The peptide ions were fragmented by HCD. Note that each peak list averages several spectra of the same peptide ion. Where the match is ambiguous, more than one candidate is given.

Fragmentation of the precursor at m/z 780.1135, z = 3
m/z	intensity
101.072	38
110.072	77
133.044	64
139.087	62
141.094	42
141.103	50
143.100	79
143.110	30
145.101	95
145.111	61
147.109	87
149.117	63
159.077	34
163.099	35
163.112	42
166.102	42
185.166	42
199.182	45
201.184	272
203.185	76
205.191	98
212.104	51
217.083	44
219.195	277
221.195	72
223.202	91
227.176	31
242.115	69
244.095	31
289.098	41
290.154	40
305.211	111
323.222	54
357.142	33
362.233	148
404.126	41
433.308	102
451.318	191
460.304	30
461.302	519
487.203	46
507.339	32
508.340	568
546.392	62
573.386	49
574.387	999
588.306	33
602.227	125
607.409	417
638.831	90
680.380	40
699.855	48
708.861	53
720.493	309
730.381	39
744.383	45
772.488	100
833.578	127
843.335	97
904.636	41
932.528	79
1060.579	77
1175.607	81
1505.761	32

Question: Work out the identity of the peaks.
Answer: {"574.39": "b3", "508.34": "y2", "461.30": "b2", "607.41": "y3", "720.49": "y4", "451.32": "y1", "362.23": "b1", "833.58": "y5", "602.23": "int(PTC[+57.0215]QD)", "305.21": "tag ion", "433.31": "a2", "772.49": "b5", "1175.61": "b8", "932.53": "b6", "1060.58": "b7", "133.04": "imm C(cam)", "546.39": "a3", "487.20": "int(PTC[+57.0215]Q)", "199.18": "int(II-CO)", "217.08": "int(DT)", "289.10": "int(C[+57.0215]Q)", "404.13": "int(C[+57.0215]QD)", "101.07": "imm Q", "159.08": "int(TG)", "1505.76": "b12", "244.10": "int(QD)", "227.18": "int(II)"}

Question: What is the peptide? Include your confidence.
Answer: [+304.2054]-GVLPTC[+57.0215]QDTGTAIIVGK[+304.2054] (99%)

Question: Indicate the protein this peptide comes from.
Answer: Fumarate hydratase class I, aerobic (fumA, P0AC33), residues 100 to 116 (not unique: other genes encoding it, 1).

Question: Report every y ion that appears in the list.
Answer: y1, y2, y3, y4 and y5.

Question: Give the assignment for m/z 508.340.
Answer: It is y2 at m/z 508.340: the last 2 residues (GK), charge 1+.